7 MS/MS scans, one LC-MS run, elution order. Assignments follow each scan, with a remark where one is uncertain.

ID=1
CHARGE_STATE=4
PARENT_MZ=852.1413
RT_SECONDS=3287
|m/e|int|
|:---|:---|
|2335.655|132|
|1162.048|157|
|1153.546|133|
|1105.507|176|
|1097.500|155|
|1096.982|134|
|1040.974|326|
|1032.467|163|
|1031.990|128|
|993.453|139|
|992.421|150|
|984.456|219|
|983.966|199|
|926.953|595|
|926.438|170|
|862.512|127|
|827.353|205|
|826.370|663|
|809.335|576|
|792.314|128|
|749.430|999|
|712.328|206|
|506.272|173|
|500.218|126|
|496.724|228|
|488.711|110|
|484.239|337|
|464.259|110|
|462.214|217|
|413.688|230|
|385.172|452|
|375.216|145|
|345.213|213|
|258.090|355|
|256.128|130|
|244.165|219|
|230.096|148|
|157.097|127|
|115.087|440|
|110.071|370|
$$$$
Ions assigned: Imm-H = 110.07 | a2 = 157.10 | int(PC[+57.0215]-CO) = 230.10 | y2 = 244.17 | b3 = 256.13 | int(PC[+57.0215]) = 258.09 | y3 = 345.21 | y7^2+ = 375.22 | b4 = 385.17 | y4-H2O = 464.26 | b5 = 484.24 | int(PC[+57.0215]LE) = 500.22 | int(PGLHT) = 506.27 | b7 = 712.33 | y7 = 749.43 | b8-NH3 = 809.34 | b8 = 826.37 | y8 = 862.51 | y18^2+ = 983.97 | y19-H2O^2+ = 1031.99 | y19-NH3^2+ = 1032.47 | y19^2+ = 1040.97 | y20-NH3^2+ = 1096.98 | y20^2+ = 1105.51 | y21-NH3^2+ = 1153.55 | y21^2+ = 1162.05
Top candidate: SPAEVNNNPC[+57.0215]LENN[+0.9840]GGC[+57.0215]SHLC[+57.0215]FALPGLHTPK
Confidence: 70%
Could also be: anything else (confidence 30%)

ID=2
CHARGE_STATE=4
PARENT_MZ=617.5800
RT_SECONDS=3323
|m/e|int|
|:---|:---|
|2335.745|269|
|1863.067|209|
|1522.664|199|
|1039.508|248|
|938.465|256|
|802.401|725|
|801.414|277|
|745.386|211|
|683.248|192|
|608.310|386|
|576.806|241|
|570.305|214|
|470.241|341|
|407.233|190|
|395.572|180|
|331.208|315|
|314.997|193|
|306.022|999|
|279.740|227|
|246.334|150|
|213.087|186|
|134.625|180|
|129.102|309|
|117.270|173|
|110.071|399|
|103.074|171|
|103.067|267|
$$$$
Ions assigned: Imm-H = 110.07 | y3 = 331.21 | b11^2+ = 608.31 | y8 = 801.41 | y9 = 938.47 | y10 = 1039.51
Top candidate: RIKPDGSSLM[+15.9949]NIVTHGIGENGVR isolated at M+1
Confidence: 40%
Could also be: RIKP[+15.9949]DGSSLMNIVTHGIGENGVR isolated at M+1 (confidence 15%); anything else (confidence 45%)

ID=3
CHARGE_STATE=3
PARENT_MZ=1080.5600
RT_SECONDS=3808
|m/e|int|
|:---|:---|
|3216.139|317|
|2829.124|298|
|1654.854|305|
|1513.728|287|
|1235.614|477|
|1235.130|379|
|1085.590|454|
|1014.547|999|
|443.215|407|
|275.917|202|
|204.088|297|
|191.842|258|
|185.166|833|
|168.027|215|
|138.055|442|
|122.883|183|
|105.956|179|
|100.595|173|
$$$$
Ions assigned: a2 = 185.17 | b4 = 443.22 | y9 = 1014.55 | y10 = 1085.59 | y23^2+ = 1235.13
Top candidate: IVDDLTINLC[+57.0215]NSVKGPGDLEAPSNLVISER isolated at M+1
Confidence: 40%
Could also be: IVDDLTIN[+0.9840]LC[+57.0215]NSVKGPGDLEAPSNLVISER (confidence 10%); IVDDLTINLC[+57.0215]N[+0.9840]SVKGPGDLEAPSNLVISER (confidence 10%); anything else (confidence 40%)

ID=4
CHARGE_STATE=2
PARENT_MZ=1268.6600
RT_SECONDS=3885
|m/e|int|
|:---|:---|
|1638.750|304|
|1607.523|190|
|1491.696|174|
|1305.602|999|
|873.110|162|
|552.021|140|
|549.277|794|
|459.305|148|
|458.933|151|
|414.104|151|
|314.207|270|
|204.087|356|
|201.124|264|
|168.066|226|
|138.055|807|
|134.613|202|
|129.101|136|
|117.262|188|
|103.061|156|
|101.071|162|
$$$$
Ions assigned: Imm-Q = 101.07 | b2 = 201.12 | b3 = 314.21 | y4 = 549.28 | y11 = 1305.60 | y12 = 1491.70 | y13 = 1638.75
Top candidate: TVIVQDKIFWPC[+57.0215]GLTIDYPNR isolated at M+1
Confidence: 90%
Could also be: n/a

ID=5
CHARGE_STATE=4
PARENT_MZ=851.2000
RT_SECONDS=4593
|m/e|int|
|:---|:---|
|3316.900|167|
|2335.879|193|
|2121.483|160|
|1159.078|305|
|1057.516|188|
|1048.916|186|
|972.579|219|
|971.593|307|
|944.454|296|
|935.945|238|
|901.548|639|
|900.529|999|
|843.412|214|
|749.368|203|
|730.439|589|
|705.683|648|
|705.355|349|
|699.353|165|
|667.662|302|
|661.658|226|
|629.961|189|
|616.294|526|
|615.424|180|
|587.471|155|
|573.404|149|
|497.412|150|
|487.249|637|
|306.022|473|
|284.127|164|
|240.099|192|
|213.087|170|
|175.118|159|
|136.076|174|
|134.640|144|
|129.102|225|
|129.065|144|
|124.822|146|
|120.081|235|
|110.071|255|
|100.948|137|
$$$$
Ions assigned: Imm-H = 110.07 | y1 = 175.12 | b2-H2O = 240.10 | y5 = 615.42 | b16^3+ = 629.96 | b17^3+ = 667.66 | b18^3+ = 705.36 | b18^3+ isotope = 705.68 | y6 = 730.44 | b16-NH3^2+ = 935.95 | b16^2+ = 944.45 | y9 = 971.59 | b18^2+ = 1057.52
Top candidate: EQAWQRPDGQPATREHLLMALAGIDTLLIR isolated at M+2
Confidence: 55%
Could also be: anything else (confidence 45%)

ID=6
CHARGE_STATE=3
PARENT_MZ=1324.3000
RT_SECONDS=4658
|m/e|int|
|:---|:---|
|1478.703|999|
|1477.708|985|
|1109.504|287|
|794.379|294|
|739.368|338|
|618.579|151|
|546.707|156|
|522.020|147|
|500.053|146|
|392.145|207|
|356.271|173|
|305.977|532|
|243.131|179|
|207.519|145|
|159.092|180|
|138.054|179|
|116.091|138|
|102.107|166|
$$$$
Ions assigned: Imm-W = 159.09 | b2 = 243.13 | y13^2+ = 739.37 | y6 = 794.38 | y9 = 1109.50 | y13 = 1477.71 | y13 isotope = 1478.70
Top candidate: IESAWM[+15.9949]NGEDRNILVFEDLGWPTGLSIDYLNNDR isolated at M+2
Confidence: 30%
Could also be: IESAWM[+15.9949]N[+0.9840]GEDRNILVFEDLGWPTGLSIDYLNNDR isolated at M+1 (confidence 20%); IESAWM[+15.9949]NGEDRN[+0.9840]ILVFEDLGWPTGLSIDYLNNDR isolated at M+1 (confidence 5%); anything else (confidence 45%)

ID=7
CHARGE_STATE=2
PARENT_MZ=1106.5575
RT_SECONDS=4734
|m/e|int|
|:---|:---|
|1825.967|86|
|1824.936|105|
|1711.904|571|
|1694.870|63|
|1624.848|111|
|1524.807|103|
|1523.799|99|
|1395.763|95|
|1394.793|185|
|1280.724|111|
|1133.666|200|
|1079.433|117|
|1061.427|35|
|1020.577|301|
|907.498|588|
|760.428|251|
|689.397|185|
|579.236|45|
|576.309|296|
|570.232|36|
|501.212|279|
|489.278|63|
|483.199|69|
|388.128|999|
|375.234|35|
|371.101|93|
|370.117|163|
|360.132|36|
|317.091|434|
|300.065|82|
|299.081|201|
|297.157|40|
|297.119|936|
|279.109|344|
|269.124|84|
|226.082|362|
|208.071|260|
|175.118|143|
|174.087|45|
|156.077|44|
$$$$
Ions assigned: y1 = 175.12 | b2-H2O = 299.08 | b2-NH3 = 300.07 | b2 = 317.09 | a3 = 360.13 | b3-H2O = 370.12 | b3-NH3 = 371.10 | y3 = 375.23 | b3 = 388.13 | b4-H2O = 483.20 | y4 = 489.28 | b4 = 501.21 | b5-H2O = 570.23 | y5 = 576.31 | y6 = 689.40 | y7 = 760.43 | y8 = 907.50 | y9 = 1020.58 | b9-H2O = 1061.43 | b9 = 1079.43 | y10 = 1133.67 | y11 = 1280.72 | y12 = 1394.79 | y13 = 1523.80 | y13 isotope = 1524.81 | y14 = 1624.85 | y15-NH3 = 1694.87 | y15 = 1711.90
Top candidate: [+42.0106]-NC[+57.0215]AISTENFLIFALSNSLR
Confidence: 70%
Could also be: anything else (confidence 30%)

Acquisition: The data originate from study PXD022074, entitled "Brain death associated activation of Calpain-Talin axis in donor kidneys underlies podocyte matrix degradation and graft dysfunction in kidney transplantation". This one is from Homo sapiens. Conditions of this sample: run type: fraction series; material: kidney cortex biopsy, pooled; fraction: gel slice 01. Cleavage enzyme: trypsin. Mass spectrometer used: Q Exactive HF.